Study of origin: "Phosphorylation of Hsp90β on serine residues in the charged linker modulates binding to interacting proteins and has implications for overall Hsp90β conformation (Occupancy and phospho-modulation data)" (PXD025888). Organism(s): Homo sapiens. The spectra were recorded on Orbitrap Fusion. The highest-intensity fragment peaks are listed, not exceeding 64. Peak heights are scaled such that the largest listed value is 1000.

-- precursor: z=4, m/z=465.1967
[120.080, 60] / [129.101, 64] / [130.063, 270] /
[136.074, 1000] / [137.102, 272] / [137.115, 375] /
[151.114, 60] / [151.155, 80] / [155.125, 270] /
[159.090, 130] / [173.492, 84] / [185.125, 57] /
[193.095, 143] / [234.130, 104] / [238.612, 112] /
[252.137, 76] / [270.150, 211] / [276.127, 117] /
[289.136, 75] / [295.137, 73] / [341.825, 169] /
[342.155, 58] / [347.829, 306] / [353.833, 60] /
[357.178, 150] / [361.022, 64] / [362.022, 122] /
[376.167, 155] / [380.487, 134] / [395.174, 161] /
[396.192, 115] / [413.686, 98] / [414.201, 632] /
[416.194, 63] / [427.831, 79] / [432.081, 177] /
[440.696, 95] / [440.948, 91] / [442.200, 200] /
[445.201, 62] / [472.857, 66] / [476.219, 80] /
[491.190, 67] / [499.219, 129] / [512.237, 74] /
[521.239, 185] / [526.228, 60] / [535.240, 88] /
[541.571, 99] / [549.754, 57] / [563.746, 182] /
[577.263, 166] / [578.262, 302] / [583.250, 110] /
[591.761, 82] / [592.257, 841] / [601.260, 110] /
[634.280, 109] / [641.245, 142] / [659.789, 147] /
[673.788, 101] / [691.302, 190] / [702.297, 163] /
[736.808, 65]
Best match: HGR(+10)DS(ph)R(+10)DGWGGYGSDK(+8)
Confidence in the match: very strong, 99%
Chemical formula: C54[13C]18H105N16[15N]10O29P; Calculated monoisotopic mass: 1856.7586 Da; Share of listed intensity explained: 57%; Backbone bonds with an ion: 9 of 15
Interpreted peaks:
- 136.07: Y immonium
- 137.12: y1-H2O
- 155.13: y1
- 159.09: W immonium
- 238.61: b4++
- 252.14: y2-H2O
- 270.15: y2
- 289.14: y5++
- 357.18: y3
- 396.19: y4-H2O
- 413.69: b7-H3PO4++
- 414.20: y4
- 427.83: b11+++
- 440.70: precursor-H3PO4++++
- 440.95: precursor-H3PO4++++ isotope
- 442.20: b8-H3PO4++
- 476.22: b4
- 491.19: b8++
- 535.24: b9-H3PO4++
- 563.75: b10-H3PO4++
- 577.26: y5
- 592.26: b11-H3PO4++
- 634.28: y6
- 641.25: b11++
- 673.79: b12-H3PO4++
- 691.30: y7
- 702.30: b13-H3PO4++